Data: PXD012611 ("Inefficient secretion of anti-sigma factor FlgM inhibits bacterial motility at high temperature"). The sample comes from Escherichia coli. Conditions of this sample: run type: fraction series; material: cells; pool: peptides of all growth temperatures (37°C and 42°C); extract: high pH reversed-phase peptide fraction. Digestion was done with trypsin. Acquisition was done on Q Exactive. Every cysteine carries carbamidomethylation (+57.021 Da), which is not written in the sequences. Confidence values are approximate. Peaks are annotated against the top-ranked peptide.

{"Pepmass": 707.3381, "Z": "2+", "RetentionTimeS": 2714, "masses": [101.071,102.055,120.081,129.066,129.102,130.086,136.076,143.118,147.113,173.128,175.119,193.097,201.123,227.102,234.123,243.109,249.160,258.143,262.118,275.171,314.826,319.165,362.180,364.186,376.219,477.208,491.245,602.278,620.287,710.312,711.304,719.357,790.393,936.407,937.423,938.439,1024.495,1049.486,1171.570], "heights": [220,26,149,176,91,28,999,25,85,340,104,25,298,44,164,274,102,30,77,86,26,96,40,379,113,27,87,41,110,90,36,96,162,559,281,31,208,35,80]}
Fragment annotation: 101.07 a2, 102.06 immonium E, 120.08 immonium F, 129.07 b2, 129.10 y1-18, 130.09 y1-17, 147.11 y1, 243.11 b3, 258.14 y2-17, 275.17 y2, 376.22 y3, 477.21 b5, 491.25 y4, 602.28 y5-18, 620.29 y5, 719.36 y6, 790.39 y7, 1024.50 y9, 1171.57 y10
Interpretation: GANFSFAVEDTQK (confidence 99%)
Mods: none
Calculated mass: 1412.6572 Da
Error: +3.1 ppm
Backbone bonds with an ion: 11 of 12
Protein's organism: Escherichia coli